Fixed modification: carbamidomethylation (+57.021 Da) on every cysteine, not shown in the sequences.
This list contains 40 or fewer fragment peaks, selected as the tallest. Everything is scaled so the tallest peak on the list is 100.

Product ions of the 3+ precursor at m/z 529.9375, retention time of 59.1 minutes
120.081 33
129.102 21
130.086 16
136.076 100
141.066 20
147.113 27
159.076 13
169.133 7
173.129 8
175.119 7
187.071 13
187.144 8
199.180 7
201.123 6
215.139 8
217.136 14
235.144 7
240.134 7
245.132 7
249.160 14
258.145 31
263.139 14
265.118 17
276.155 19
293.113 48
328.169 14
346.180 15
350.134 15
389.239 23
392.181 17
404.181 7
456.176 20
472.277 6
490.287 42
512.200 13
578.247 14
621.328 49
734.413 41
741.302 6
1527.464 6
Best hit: ADVYEYIIMTLEK
Confidence in the match: very high, 98%
Lower-ranked matches: none in contention
Modified residues: none | Precursor mass error: +0.3 ppm | Measured neutral mass: 1586.791 Da | Order not shown by the fragments: A1-D2, V3-E5
Fragment matches:
* 147.113 = y1+
* 276.155 = y2+
* 389.239 = y3+
* 490.287 = y4+
* 621.328 = y5+
* 734.413 = y6+
* 187.071 = b2+
* 578.247 = b5+
* 741.302 = b6+
* 129.102 = y1-H2O+
* 130.086 = y1-NH3+
* 472.277 = y4-H2O+
* 159.076 = a2+
* 258.145 = a3+
* 187.144 = internal-TL-CO
* 215.139 = internal-TL
* 217.136 = internal-IM-CO
* 235.144 = internal-VY-CO
* 245.132 = internal-IM
* 263.139 = internal-VY
* 265.118 = internal-YE-CO
* 293.113 = internal-YE
* 328.169 = internal-IMT-H2O
* 346.180 = internal-IMT
* 392.181 = internal-VYE
* 456.176 = internal-YEY
* 136.076 = imm Y

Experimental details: The protease used was trypsin. Tandem mass spectra were obtained on Q Exactive by means of HCD fragmentation.